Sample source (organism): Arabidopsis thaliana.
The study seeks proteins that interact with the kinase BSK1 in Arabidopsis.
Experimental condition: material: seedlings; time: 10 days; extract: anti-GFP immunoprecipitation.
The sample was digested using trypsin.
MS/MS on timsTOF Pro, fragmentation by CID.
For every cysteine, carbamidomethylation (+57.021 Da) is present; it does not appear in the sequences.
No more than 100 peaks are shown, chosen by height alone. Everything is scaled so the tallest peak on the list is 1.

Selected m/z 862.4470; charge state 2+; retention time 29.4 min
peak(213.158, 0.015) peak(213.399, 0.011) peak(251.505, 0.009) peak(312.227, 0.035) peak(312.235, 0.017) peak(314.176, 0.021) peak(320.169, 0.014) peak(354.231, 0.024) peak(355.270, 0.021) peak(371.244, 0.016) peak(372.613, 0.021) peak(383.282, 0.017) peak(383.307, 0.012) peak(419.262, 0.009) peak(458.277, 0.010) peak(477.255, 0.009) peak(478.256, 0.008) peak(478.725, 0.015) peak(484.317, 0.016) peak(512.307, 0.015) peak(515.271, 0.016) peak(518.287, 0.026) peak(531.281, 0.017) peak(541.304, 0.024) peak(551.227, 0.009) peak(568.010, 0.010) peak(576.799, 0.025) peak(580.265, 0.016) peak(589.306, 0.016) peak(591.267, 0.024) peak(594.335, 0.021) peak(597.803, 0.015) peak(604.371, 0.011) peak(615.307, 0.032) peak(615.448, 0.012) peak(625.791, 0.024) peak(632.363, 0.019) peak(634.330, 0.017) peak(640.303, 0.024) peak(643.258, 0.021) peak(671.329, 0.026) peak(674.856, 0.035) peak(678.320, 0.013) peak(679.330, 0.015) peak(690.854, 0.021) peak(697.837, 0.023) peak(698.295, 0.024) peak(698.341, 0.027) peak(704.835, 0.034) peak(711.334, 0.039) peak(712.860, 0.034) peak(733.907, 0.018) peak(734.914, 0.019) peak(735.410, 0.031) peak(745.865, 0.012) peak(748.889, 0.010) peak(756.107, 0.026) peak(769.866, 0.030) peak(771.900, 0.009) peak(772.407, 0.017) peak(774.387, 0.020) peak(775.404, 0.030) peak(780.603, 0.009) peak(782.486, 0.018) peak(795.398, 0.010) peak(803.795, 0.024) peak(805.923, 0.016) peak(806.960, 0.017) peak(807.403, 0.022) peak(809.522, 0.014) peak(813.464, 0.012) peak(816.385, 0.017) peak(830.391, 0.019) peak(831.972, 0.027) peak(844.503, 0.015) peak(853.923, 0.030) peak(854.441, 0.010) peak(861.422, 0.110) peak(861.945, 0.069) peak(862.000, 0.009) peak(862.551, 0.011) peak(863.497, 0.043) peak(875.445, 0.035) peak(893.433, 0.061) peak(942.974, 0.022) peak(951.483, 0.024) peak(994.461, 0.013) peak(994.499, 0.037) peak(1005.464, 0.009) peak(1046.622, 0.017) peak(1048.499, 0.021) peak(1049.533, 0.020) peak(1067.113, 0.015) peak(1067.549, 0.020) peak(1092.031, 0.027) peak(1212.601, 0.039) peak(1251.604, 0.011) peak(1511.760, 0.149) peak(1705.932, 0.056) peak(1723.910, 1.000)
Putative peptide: LVVAEFATSKSDQSNK
Match probability: 90%
Could also be: none
Precursor mass error: +0.4 ppm | Backbone bonds with an ion: 7 of 15 | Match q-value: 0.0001 | Precursor neutral mass: 1722.879 Da
Ions assigned: 1511.760 y14, 893.433 y8, 1212.601 y11, 994.499 y9, 312.227 b3, 853.923 precursor-17^2+, 698.341 y13-18^2+ M+1, 671.329 y12^2+, 591.267 y5, 697.837 y13-18^2+, 1048.499 y10-17, 213.158 b2, 597.803 y11-18^2+, 512.307 b5, 813.464 b8-18